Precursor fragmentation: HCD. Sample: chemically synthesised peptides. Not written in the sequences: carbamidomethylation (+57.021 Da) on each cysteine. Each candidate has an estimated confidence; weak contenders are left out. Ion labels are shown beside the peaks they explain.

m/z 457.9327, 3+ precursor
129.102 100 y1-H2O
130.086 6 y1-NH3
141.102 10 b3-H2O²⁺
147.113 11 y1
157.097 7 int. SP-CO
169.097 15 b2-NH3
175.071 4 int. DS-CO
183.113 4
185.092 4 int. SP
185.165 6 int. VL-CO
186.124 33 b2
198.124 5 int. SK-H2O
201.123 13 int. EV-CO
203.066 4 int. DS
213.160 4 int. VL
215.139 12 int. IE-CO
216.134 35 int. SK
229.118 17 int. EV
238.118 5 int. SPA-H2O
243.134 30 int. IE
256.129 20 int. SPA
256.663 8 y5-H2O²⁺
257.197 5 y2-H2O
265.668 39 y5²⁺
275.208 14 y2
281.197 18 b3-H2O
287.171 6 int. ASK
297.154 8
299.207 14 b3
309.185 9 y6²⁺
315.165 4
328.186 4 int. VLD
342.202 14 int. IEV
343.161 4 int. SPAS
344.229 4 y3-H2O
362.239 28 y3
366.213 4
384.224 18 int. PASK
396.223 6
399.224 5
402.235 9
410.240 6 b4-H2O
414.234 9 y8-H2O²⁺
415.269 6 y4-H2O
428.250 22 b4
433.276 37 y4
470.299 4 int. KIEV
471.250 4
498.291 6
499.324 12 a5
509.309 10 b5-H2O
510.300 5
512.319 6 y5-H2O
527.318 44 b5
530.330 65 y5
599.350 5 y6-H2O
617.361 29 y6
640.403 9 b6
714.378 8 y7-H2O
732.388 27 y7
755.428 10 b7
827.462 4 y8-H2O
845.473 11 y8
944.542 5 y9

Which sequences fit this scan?
GKIEVLDSPASKK (99%)

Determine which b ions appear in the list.
b2, b3, b4, b5, b6 and b7.

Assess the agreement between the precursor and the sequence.
The error is -0.5 ppm, given a calculated m/z of 457.9329.

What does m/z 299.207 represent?
The ion at m/z 299.207 is b3, corresponding to the first 3 residues (GKI), charge 1+.

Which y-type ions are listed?
y1, y2, y3, y4, y5, y6, y7, y8 and y9.